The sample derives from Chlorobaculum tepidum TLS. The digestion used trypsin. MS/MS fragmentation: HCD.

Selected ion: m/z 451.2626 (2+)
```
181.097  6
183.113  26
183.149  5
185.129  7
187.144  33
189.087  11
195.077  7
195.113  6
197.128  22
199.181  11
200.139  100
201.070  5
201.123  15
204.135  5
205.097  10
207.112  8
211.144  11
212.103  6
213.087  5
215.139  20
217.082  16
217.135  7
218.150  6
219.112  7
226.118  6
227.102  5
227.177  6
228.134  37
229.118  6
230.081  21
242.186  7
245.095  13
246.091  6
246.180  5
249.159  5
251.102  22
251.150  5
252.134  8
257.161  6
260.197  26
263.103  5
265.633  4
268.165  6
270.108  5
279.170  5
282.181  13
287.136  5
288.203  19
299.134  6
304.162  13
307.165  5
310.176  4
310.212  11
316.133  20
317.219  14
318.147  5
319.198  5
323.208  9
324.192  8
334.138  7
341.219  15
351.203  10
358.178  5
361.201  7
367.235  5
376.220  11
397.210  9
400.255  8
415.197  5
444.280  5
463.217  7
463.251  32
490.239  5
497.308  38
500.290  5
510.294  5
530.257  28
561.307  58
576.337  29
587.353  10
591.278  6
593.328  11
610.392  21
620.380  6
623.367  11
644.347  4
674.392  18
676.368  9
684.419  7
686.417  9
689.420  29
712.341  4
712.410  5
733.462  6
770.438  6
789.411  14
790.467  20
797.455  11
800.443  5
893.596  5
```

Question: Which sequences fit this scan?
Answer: NLLPM[Oxidation]AVK
Estimated confidence: 0.98

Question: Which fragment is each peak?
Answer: {"y_2 +VK": 246.180, "y_3 +A": 317.219, "y_5 +PM[Oxidation]": 561.307, "y_6 +L": 674.392, "b_2 +NL": 228.134, "b_3 +L": 341.219, "y_4-CH4SO": 400.255, "y_5-CH4SO": 497.308, "y_6-CH4SO": 610.392, "b_3-H2O": 323.208, "b_3-NH3": 324.192, "a_2": 200.139, "internal PM[Oxidation]A": 316.133, "internal M[Oxidation]AV": 318.147, "internal LPM[Oxidation]": 358.178}

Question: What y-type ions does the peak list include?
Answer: y2, y3, y5 and y6.